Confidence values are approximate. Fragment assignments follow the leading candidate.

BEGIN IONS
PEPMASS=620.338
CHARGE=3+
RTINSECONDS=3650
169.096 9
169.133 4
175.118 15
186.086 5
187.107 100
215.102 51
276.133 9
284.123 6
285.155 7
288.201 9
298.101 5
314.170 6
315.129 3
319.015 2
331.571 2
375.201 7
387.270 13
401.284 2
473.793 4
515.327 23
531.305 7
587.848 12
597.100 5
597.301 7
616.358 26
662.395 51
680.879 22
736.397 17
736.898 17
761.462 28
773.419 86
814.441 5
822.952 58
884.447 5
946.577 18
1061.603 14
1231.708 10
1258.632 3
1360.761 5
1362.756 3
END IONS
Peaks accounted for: 175.118 [y1] | 288.201 [y2] | 387.270 [y3] | 515.327 [y4] | 662.395 [y5] | 761.462 [y6] | 946.577 [y7] | 473.793 [y7²⁺] | 1061.603 [y8] | 531.305 [y8²⁺] | 587.848 [y9²⁺] | 1231.708 [y10] | 616.358 [y10²⁺] | 1360.761 [y11] | 680.879 [y11²⁺] | 773.419 [y13²⁺] | 822.952 [y14²⁺] | 215.102 [b2] | 314.170 [b3] | 736.397 [y12-NH3²⁺] | 814.441 [y14-NH3²⁺] | 187.107 [a2] | 186.086 [int. GQ] | 276.133 [int. FQ] | 285.155 [int. VGQ] | 315.129 [int. GQE] | 375.201 [int. VFQ] | 736.898 [y12-NH3²⁺ M+1]
Best candidate: DVVGQEGLDK[Carbamidomethyl]VFQVLR [0.90]
PTMs: carbamidomethylation on K10
Elemental formula: C82H135N23O26
Calculated mass: 1857.9949 Da
Intensity explained: 92%
Cleavages seen: 13 of 15
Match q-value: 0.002
Source protein: RNA polymerase-binding transcription factor CarD (carD, A0R561)
Taxon: Mycolicibacterium smegmatis
Residues the ladder does not order: D1-V2, G4-Q5

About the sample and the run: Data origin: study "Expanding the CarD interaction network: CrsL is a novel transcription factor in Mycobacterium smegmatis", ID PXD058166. The sample comes from Mycolicibacterium smegmatis. Experimental condition: material: cells; genotype: CarD-FLAG; treatment: anhydrotetracycline induction; dose: 1 ng/mL anhydrotetracycline; time: exponential phase (6 h); medium: Middlebrook 7H9 with 0.2% glycerol and 0.05% Tween 80; extract: anti-FLAG immunoprecipitation eluate. Cleaved with trypsin. Fragmentation was carried out by HCD, with Orbitrap Fusion Lumos as the instrument.